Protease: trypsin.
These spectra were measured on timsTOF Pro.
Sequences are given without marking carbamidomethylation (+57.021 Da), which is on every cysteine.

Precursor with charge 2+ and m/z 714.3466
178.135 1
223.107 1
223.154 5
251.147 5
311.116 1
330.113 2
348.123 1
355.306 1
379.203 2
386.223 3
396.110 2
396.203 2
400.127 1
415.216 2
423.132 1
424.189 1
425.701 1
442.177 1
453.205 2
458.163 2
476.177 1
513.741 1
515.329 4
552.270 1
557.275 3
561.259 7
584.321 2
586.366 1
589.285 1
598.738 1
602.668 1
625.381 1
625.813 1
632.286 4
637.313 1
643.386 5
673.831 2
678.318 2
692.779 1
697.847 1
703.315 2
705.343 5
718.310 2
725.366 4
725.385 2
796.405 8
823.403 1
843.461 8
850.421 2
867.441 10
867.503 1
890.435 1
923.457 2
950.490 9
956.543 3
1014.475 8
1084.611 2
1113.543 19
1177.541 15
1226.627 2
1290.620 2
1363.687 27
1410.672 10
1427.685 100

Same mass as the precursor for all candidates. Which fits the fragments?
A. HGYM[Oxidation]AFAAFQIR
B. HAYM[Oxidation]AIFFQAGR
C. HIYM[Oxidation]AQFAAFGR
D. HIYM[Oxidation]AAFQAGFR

It is D, HIYM[Oxidation]AAFQAGFR. Matched b and y ions: 1 for A, 4 for B, 10 for C and 13 for D.

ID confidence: 99%
Fragment assignments:
  223.154 a2
  251.147 b2
  379.203 y3
  386.223 a3
  396.203 b3-H2O
  424.189 int. IYM[Oxidation]
  425.701 b7(2+)
  557.275 y10-CH4SO(2+)
  561.259 b4
  589.285 y10(2+)
  632.286 b5
  637.313 y11-NH3(2+)
  703.315 b6
  705.343 prec-H2O(2+)
  725.366 y6
  796.405 y7
  850.421 y8-NH3
  867.441 y8
  1014.475 y9
  1113.543 y10-CH4SO
  1177.541 y10
  1226.627 y11-CH4SO
  1290.620 y11
  1427.685 prec